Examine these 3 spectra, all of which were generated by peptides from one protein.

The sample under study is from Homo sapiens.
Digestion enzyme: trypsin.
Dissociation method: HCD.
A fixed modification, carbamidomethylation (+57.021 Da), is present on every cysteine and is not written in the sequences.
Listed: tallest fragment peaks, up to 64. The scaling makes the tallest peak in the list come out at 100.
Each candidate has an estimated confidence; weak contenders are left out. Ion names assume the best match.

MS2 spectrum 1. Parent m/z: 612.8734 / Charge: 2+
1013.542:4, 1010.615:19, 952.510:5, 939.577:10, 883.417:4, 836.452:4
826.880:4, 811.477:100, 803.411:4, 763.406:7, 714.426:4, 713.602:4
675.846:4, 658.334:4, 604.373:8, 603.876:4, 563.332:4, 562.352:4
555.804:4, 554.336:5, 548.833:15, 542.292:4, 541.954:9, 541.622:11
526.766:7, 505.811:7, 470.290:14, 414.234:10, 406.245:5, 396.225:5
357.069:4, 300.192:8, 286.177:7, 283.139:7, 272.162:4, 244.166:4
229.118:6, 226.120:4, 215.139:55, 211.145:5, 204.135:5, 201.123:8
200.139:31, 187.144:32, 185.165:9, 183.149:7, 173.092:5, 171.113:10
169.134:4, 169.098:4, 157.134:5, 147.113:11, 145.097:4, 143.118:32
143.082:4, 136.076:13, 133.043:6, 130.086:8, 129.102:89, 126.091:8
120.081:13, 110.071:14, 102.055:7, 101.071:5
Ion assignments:
- 187.14: a2+
- 215.14: b2+
- 286.18: b3+
- 406.25: y7++
- 470.29: y8++
- 505.81: y9++
- 554.34: b10++
- 562.35: y10++
- 603.88: precursor-H2O++
- 714.43: y6+
- 811.48: y7+
- 939.58: y8+
- 1010.62: y9+
Suggested sequence: TLAKPNIRNVV - 99%

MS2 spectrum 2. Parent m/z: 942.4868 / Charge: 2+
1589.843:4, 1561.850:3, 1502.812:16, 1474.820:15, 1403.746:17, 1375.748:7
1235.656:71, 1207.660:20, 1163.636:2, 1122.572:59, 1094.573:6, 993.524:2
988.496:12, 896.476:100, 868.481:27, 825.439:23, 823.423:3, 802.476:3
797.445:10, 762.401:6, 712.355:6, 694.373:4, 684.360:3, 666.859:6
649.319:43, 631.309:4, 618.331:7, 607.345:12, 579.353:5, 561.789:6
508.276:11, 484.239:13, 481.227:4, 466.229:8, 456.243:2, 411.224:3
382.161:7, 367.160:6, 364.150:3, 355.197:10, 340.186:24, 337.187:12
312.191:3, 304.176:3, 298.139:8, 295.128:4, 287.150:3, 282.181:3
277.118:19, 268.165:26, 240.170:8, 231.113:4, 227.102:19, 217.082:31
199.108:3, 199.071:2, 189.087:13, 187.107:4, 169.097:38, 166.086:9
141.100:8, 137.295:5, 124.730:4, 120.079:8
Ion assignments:
- 120.08: immonium F
- 166.09: y1+
- 169.10: int AP
- 187.11: int VS
- 189.09: int SE-CO
- 199.07: int SE-H2O
- 199.11: int PE-CO
- 217.08: int SE
- 227.10: int PE
- 268.17: int PAV
- 277.12: y2-H2O+
- 282.18: int LAP
- 287.15: b2-NH3+
- 295.13: y2+
- 298.14: int APE
- 304.18: b2+
- 340.19: int PEL
- 355.20: int PAVS
- 364.15: y3-H2O+
- 382.16: y3+
- 411.22: int LAPE
- 481.23: y4+
- 484.24: int PAVSE
- 508.28: int PELPA
- 561.79: b9++
- 607.35: int PELPAV
- 618.33: b10++
- 631.31: y6-H2O+
- 649.32: y6+
- 666.86: b11++
- 684.36: a5+
- 712.36: b5+
- 762.40: y7+
- 797.45: a6+
- 825.44: b6+
- 868.48: a7+
- 896.48: b7+
- 988.50: y9+
- 993.52: b8+
- 1094.57: a9+
- 1122.57: b9+
- 1207.66: a10+
- 1235.66: b10+
- 1375.75: a12+
- 1403.75: b12+
- 1474.82: a13+
- 1502.81: b13+
- 1561.85: a14+
- 1589.84: b14+
Suggested sequence: FRFNFLAPELPAVSEF - 99%

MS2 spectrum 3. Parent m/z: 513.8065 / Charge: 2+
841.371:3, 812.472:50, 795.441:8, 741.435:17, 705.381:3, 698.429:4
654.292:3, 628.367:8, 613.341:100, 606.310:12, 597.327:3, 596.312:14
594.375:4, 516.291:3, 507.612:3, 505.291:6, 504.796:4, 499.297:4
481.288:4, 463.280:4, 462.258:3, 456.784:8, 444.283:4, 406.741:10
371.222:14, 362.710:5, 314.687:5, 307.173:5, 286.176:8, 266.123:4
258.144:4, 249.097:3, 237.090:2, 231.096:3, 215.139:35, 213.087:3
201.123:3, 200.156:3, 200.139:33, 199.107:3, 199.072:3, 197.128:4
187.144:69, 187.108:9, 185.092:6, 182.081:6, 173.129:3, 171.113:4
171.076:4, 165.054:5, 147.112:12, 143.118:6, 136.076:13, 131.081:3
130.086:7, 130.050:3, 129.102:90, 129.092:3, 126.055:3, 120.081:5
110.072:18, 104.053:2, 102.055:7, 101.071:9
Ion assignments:
- 187.14: a2+
- 197.13: b2-H2O+
- 200.14: int AK
- 215.14: b2+
- 286.18: b3+
- 307.17: y5++
- 362.71: y6-NH3++
- 371.22: y6++
- 406.74: y7++
- 463.28: y8++
- 481.29: int PNIR
- 504.80: precursor-H2O++
- 505.29: precursor-NH3++
- 516.29: y4+
- 596.31: y5-NH3+
- 613.34: y5+
- 741.44: y6+
- 795.44: y7-NH3+
- 812.47: y7+
Suggested sequence: TLAKPNIRN - 99%

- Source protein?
  Trifunctional enzyme subunit beta, mitochondrial (HADHB, P55084).

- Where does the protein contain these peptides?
  TLAKPNIRN (45-53), TLAKPNIRNVV (45-55), FRFNFLAPELPAVSEF (202-217).

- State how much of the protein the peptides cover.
  The protein has 474 residues and they cover 27 of them (6%).